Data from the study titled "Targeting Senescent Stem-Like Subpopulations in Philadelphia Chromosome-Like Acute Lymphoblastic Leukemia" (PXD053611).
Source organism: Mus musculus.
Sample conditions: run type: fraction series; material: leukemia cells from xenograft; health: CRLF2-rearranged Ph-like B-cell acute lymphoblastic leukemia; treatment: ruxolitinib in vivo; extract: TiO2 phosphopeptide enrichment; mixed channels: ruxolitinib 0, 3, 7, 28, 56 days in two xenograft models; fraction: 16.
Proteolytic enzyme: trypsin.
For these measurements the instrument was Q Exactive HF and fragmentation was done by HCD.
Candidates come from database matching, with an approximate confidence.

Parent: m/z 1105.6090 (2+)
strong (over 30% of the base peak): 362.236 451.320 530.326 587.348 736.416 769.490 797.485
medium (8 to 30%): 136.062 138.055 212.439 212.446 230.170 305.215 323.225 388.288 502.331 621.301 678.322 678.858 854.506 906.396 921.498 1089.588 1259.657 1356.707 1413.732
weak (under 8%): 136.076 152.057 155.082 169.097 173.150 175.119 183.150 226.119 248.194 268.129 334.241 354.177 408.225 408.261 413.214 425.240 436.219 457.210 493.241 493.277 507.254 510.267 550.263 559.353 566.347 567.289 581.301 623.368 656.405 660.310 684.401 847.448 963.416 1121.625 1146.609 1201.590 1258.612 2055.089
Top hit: [TMTpro]-GPAGPIGPP[Oxidation]GPAGQP[Oxidation]GDK[TMTpro]
Est. probability: 90%
Not ruled out: none in contention
Formula: C85[13C]14H158N22[15N]4O30; Theoretical neutral mass: 2209.1988 Da; Error: +2.1 ppm; Bonds covered: 14 of 17; Organism: Mus musculus
Identified fragments:
y1 451.320
y2 566.347
y3 623.368
y4 736.416
y6 921.498
y8 1089.588
y9 1146.609
y10 1259.657
y11 1356.707
y11^2+ 678.858
y12 1413.732
b1 362.236
b3 530.326
b4 587.348
b5 684.401
b6 797.485
b7 854.506
b10 1121.625
y5-NH3 847.448
a1 334.241
a3 502.331
a4 559.353
a5 656.405
a6 769.490
int(GP) 155.082
int(PA) 169.097
int(PAG) 226.119
int(GPP[Oxidation]) 268.129
int(PAGQ) 354.177
int(PP[Oxidation]GPA) 436.219
int(PP[Oxidation]GPAG) 493.241
int(PAGPIG) 493.277
cleaved tag 305.215